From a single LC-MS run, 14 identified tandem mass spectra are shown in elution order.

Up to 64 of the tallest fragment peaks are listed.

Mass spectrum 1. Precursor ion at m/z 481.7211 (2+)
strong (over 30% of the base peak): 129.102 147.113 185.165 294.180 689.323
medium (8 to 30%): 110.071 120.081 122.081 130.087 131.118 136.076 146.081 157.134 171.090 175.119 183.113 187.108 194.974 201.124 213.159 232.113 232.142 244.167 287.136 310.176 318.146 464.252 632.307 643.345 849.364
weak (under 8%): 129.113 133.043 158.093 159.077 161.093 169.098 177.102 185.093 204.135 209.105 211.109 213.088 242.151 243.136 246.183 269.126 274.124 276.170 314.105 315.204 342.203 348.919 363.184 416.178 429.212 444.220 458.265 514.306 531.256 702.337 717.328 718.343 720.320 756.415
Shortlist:
1. LC(cam)GTSPDGR, 0.90
Molecular formula: C37H63N13O15S; Error: -1.1 ppm; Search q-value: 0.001; Stretches of unproven order: P6-D7
Peak assignments:
imm R	129.11
imm C(cam)	133.04
y1-NH3	158.09
y1	175.12
y2	232.14
b2	274.12
y8-H2O^2	416.18
y4	444.22
y5	531.26
y6	632.31
y7	689.32
y8	849.36

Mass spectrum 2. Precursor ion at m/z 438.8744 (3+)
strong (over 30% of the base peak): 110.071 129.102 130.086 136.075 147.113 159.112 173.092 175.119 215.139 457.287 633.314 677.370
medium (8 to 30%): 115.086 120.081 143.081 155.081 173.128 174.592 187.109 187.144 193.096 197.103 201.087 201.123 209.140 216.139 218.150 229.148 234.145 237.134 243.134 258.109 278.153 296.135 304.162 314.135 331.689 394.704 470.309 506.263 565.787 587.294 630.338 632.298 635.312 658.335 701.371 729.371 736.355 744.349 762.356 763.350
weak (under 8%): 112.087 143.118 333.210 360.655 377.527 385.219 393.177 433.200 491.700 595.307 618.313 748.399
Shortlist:
1. HTHQSEFDVSK, 0.99
Molecular formula: C56H83N17O20; Error: +1.0 ppm; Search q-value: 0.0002; Stretches of unproven order: H1-S5, F7-D8
Peak assignments:
imm H	110.07
imm F	120.08
y1-H2O	129.10
y1-NH3	130.09
y1	147.11
y2	234.15
b5^2	296.14
y3	333.21
b6^2	360.66
precursor-NH3^3	433.20
b8^2	491.70
y5	595.31

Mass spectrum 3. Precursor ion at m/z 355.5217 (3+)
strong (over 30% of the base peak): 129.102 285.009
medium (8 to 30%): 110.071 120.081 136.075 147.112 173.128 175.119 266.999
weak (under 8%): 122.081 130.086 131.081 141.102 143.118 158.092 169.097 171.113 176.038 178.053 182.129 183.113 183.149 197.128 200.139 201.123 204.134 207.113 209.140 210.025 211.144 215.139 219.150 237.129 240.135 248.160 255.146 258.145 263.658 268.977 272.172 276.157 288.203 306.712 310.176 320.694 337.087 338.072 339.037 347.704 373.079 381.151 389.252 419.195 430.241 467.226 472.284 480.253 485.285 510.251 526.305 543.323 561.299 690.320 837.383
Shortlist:
1. KVFGDHAYK, 0.98
Molecular formula: C50H73N13O13; Error: -1.7 ppm; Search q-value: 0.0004; Stretches of unproven order: K1-V2, G4-A7
Peak assignments:
imm H	110.07
imm F	120.08
y1-H2O	129.10
y1-NH3	130.09
imm Y	136.08
y1	147.11
b2-NH3	211.14
y2	310.18
int GDHA	381.15
y7^2	419.20
y6	690.32
y7	837.38

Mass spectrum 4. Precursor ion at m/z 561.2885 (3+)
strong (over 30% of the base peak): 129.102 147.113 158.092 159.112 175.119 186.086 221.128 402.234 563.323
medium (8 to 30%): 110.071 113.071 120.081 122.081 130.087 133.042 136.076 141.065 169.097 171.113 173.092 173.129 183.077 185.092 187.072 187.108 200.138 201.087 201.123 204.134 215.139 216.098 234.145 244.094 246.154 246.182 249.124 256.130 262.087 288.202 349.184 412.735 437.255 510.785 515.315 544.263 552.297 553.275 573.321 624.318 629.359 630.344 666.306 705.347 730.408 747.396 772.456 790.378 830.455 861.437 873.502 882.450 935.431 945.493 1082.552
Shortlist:
1. NANTAKHDTVDIPASK, 0.99
Molecular formula: C70H116N22O26; Error: +0.3 ppm; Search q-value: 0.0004; Stretches of unproven order: N1-A2, N3-K6, T9-V10, P13-A14
Peak assignments:
imm H	110.07
y1-H2O	129.10
y1-NH3	130.09
y1	147.11
a2	158.09
b2	186.09
y2	234.15
int PAS	256.13
y4	402.23
y5	515.32
y6	630.34
y8	830.46
b9-H2O	935.43
y9	945.49
y10	1082.55

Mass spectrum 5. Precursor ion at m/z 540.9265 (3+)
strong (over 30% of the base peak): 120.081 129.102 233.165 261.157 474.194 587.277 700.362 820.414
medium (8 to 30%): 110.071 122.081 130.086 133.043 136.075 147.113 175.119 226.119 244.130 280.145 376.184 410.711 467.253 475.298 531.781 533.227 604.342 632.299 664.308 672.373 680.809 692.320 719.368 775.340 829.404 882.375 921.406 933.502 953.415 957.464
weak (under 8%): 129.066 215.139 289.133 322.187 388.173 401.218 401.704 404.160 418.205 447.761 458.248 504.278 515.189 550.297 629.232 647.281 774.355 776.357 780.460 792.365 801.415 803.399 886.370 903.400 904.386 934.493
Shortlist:
1. SRDDLLEQC(cam)KDNK, 0.99
Molecular formula: C64H109N21O26S; Error: +0.2 ppm; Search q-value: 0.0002; Stretches of unproven order: S1-D4
Peak assignments:
y1-H2O	129.10
y1-NH3	130.09
imm C(cam)	133.04
y1	147.11
y2-NH3	244.13
y2	261.16
y3	376.18
y6-NH3^2	388.17
int C(cam)KD	404.16
b4	474.19
y4	504.28
b5	587.28
y5-NH3	647.28
y5	664.31
b11^2	680.81
b6	700.36
y6-H2O	774.36
y6-NH3	775.34
y6	792.37
a7	801.42
b7	829.40
y7-H2O	903.40
y7-NH3	904.39
y7	921.41
b8	957.46

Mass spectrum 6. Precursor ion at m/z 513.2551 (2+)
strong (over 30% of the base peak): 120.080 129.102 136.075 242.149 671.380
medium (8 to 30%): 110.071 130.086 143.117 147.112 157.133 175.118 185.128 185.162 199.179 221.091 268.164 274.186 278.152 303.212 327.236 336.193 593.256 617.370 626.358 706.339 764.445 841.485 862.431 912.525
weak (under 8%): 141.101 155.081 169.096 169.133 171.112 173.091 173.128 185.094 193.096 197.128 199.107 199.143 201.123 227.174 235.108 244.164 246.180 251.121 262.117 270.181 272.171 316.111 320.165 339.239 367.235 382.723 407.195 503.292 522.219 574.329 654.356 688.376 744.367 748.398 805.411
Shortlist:
1. YGVIADEMK, 0.99
Molecular formula: C45H72N10O15S; Error: +5.6 ppm; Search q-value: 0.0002; Stretches of unproven order: none
Peak assignments:
y1-H2O	129.10
y1-NH3	130.09
imm Y	136.08
y1	147.11
a2	193.10
b2	221.09
int GVI	270.18
y2	278.15
int ADE	316.11
y3	407.20
y4	522.22
y5	593.26
y6	706.34
y7	805.41
y8	862.43

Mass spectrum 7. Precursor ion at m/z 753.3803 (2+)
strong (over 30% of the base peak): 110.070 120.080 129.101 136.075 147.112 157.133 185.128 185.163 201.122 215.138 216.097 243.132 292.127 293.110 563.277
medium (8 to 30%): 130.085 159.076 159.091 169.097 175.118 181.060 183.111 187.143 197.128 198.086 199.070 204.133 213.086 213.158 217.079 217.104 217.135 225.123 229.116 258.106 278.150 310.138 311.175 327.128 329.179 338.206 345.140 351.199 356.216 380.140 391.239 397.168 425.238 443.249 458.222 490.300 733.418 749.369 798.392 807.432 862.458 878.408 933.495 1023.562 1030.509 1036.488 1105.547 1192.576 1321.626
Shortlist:
1. AIESGDAESGVVLMK, 0.99
Molecular formula: C63H108N16O24S; Error: +1.2 ppm; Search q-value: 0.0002; Stretches of unproven order: A1-I2, S9-V11
Peak assignments:
y1-H2O	129.10
y1-NH3	130.09
y1	147.11
a2	157.13
b2	185.13
y2	278.15
int AESG	345.14
y3	391.24
b5	458.22
y4	490.30
y7	733.42
y8	862.46
y9	933.50
y10-H2O	1030.51
y11	1105.55
y12	1192.58
y13	1321.63

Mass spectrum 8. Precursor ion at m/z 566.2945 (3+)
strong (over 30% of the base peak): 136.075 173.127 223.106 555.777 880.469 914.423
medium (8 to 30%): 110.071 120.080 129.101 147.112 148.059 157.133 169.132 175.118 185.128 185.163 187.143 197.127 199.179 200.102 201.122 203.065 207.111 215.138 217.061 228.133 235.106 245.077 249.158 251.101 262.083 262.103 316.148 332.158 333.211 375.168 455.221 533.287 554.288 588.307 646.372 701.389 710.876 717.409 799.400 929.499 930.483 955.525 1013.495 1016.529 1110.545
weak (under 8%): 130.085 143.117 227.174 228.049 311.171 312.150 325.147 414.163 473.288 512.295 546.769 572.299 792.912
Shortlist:
1. M(ox)NILVPVDGTEHSLR, 0.99
Molecular formula: C72H121N21O24S; Error: +0.2 ppm; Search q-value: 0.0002; Stretches of unproven order: M1-N2, L4-V5, G9-E11, H12-L14
Peak assignments:
imm H	110.07
y1	175.12
b2	262.08
b3-CH4SO	311.17
int PVD	312.15
b3	375.17
y4	512.30
y10-H2O^2	546.77
y10^2	555.78
y7	799.40
y8	914.42
y9	1013.50
y10	1110.55

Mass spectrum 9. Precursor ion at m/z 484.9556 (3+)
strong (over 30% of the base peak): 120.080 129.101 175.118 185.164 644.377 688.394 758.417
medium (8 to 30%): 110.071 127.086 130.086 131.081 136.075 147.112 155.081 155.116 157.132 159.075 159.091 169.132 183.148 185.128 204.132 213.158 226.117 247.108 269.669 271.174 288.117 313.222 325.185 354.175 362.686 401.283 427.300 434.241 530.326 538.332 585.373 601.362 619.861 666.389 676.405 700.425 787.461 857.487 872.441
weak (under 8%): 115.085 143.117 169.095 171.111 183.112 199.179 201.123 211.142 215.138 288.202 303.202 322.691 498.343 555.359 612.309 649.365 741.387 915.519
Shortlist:
1. KLAPQQVSAEILR, 0.99
Molecular formula: C64H113N19O19; Error: -0.7 ppm; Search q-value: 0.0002; Stretches of unproven order: K1-A3, P4-Q5
Peak assignments:
y1	175.12
b5^2	269.67
y2-NH3	271.17
int SAE	288.12
y2	288.20
b3	313.22
b6-NH3^2	325.19
int PQQ	354.18
y3	401.28
y4	530.33
b5	538.33
y5	601.36
b6-NH3	649.37
b6	666.39
y6	688.39
y7	787.46
y8	915.52
Likely also present: IVNPIMGVK [z=2] - y1 147.11, b2 213.16, y3 303.20, y4 434.24, y6 644.38, y7 758.42, y8 857.49

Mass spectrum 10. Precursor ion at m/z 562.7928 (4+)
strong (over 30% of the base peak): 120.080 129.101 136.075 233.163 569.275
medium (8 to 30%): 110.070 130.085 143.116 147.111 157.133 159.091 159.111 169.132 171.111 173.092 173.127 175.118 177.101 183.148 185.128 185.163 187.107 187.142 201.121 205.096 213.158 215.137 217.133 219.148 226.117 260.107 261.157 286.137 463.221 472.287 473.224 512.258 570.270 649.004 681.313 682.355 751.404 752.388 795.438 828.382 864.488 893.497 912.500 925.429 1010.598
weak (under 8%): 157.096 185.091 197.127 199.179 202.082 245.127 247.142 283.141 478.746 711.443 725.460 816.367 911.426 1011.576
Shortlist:
1. LFVSPGDKLYEGM(ox)IIGEHAR, 0.90
Molecular formula: C101H158N26O30S; Error: +2.8 ppm; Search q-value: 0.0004; Stretches of unproven order: L1-F2, V3-M13, E17-A19
Peak assignments:
imm H	110.07
imm F	120.08
imm Y	136.08
y1	175.12
a2	233.16
b2	261.16
y8-NH3^2	463.22
y4	512.26
y5	569.28
y6	682.36
y7	795.44

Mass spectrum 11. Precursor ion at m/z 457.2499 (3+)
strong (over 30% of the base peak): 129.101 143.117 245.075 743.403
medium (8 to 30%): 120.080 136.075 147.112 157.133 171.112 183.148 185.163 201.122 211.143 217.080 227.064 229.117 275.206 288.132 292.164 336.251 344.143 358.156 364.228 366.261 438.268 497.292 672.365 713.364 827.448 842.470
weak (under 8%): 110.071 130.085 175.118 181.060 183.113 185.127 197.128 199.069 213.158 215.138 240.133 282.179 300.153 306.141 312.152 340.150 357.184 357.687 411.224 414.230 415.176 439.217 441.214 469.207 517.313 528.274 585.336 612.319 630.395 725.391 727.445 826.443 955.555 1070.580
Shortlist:
1. AVEDLVASFYKK, 0.99
Molecular formula: C64H100N14O19; Error: -0.8 ppm; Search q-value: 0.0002; Stretches of unproven order: A1-V2
Peak assignments:
imm F	120.08
y1-H2O	129.10
y1-NH3	130.09
imm Y	136.08
a2	143.12
y1	147.11
b2	171.11
int LV-CO	185.16
int VE-CO	201.12
int LV	213.16
int ED-CO	217.08
int ED-H2O	227.06
int VE	229.12
int ED	245.08
y2	275.21
int ASF-H2O	288.13
int YK	292.16
b3	300.15
int ASF	306.14
int EDL-H2O	340.15
int VED	344.14
int EDL	358.16
b4	415.18
y3	438.27
int ASFY	469.21
y4	585.34
b11^2	612.32
y5	672.37
y6-H2O	725.39
y6	743.40
y7	842.47
y8	955.56
y9	1070.58

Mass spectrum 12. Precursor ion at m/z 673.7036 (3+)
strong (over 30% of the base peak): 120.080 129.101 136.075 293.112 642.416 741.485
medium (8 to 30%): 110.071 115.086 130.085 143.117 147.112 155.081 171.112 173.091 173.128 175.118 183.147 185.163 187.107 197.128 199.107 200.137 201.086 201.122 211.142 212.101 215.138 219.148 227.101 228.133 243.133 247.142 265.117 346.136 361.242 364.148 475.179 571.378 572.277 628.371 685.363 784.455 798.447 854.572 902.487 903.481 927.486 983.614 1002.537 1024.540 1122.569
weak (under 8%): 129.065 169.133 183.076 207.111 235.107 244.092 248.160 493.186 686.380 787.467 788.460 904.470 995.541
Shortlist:
1. VSVKDVVGPNPELIYAYR, 0.99
Molecular formula: C93H147N23O27; Error: +2.6 ppm; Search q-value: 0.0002; Stretches of unproven order: V1-S2, V3-V6, V7-G8, P9-N10, Y15-Y17
Peak assignments:
imm Y	136.08
y1	175.12
b2	187.11
y4	572.28
b6	628.37
y5	685.36
b8	784.46
y6	798.45
y7	927.49
b10	995.54
y8	1024.54
Likely also present: EAYELVAPILTK [z=2] - y1 147.11, b2 201.09, y2 248.16, y3 361.24, b3 364.15, y5 571.38, y6 642.42, y7 741.49, y8 854.57, y9 983.61

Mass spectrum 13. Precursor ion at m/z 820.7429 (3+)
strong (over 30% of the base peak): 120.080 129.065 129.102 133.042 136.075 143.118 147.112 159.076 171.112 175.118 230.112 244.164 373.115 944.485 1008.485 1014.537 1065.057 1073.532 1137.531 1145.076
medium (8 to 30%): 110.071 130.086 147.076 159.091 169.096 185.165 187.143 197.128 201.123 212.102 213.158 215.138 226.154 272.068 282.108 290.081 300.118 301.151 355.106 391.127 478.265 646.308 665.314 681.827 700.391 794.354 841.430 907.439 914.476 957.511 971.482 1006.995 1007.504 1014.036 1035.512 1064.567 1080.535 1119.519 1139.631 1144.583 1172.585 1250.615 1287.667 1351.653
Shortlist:
1. TGAAFADYGAHIIHGAANAMYLPK, 0.90
Molecular formula: C112H166N30O31S; Error: +0.5 ppm; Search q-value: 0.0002; Stretches of unproven order: T1-G2, D7-I13, H14-L22
Peak assignments:
imm H	110.07
imm F	120.08
y1-H2O	129.10
y1-NH3	130.09
imm Y	136.08
y1	147.11
b2	159.08
b3-H2O	212.10
y2-H2O	226.15
b3	230.11
y2	244.16
b4	301.15
y18^2	971.48
y19^2	1007.00
y19^2+i	1007.50
y20^2	1080.54
y11	1172.59
Likely also present: EC(cam)TLETLEEM(ox)LEK [z=2] - b2 290.08, b3 391.13, y5 665.31, y6 794.35, y7 907.44, y8 1008.49, y9 1137.53, y10 1250.62, y11 1351.65

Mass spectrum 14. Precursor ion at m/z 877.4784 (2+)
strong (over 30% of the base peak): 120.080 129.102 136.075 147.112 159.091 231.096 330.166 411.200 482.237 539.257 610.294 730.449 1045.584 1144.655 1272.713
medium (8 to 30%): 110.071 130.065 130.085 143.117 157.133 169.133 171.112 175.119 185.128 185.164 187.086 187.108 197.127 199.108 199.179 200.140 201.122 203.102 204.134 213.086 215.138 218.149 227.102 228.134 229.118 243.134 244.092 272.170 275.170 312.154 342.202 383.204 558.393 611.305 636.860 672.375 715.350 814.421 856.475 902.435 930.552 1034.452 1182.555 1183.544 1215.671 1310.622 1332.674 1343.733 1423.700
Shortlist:
1. (pyro)-QVWAGAIDTVGDKVLAK, 0.85
Molecular formula: C80H128N20O24; Error: +0.7 ppm; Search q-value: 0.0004; Stretches of unproven order: Q1-I7, T9-V10, G11-D12, K13-V14
Peak assignments:
y1-H2O	129.10
y1-NH3	130.09
y1	147.11
imm W	159.09
y2-H2O	200.14
y2-NH3	201.12
y2	218.15
int IDT-H2O	312.15
int IDT	330.17
y5	558.39
y7	730.45
y9	930.55
y10	1045.58
b14	1423.70

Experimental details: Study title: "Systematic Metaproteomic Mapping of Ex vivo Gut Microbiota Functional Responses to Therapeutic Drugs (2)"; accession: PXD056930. The study tests how 312 therapeutic compounds affect the metaproteomes of six ex vivo cultured human gut microbiota, looking at functional redundancy and antimicrobial resistance proteins. This deposit holds two label-free runs from the drug-screen plates. Sample details: organism: human gut metagenome; material: feces (ex vivo cultured gut microbiota). Digested with trypsin. Setup: Orbitrap Exploris 480, HCD.